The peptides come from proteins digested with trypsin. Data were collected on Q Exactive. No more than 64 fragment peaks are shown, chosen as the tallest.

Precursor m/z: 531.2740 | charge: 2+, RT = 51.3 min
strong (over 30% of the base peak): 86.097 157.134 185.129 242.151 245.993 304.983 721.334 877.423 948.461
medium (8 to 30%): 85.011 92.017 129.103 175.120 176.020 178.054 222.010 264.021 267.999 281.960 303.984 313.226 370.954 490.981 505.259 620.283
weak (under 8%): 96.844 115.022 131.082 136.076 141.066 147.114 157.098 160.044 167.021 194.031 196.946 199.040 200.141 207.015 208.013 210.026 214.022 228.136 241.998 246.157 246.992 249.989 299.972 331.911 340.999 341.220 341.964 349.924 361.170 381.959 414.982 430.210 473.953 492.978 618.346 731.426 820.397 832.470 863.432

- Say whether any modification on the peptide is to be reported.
  Yes. To be listed: carbamidomethylation on C7.

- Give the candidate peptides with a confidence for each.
  1. IAGVTDC[Carbamidomethyl]VAR (very strong, 99%)

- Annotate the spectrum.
  86.097 (imm(L/I)); 877.423 (y8); 721.334 (y6); 157.134 (a2); 948.461 (y9); 185.129 (b2); 242.151 (b3); 129.103 (internal-GV-CO); 505.259 (y4); 313.226 (a4); 620.283 (y5); 175.120 (y1); 820.397 (y7); 157.098 (internal-GV); 361.170 (y6++); 246.157 (y2); 430.210 (y8-H2O++); 341.220 (b4); 228.136 (internal-AGV)

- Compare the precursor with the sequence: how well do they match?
  m/z (calc) = 531.2740; error = -0.1 ppm.

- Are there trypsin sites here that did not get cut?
  None present.